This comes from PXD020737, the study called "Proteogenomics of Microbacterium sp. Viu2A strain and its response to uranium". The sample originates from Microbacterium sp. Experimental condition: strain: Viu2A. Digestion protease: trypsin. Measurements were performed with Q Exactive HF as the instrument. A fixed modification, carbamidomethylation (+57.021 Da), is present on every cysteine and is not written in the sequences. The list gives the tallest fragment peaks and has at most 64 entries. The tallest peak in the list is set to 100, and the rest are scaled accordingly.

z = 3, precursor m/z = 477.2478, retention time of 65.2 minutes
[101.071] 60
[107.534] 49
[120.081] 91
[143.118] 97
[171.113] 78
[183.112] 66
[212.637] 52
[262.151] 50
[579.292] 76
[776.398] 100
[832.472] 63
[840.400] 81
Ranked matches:
1) QLVLDAGADVADSR (60%)
Neutral mass: 1428.722 Da
Ion assignments:
ion	m/z
a1	101.071
y2	262.151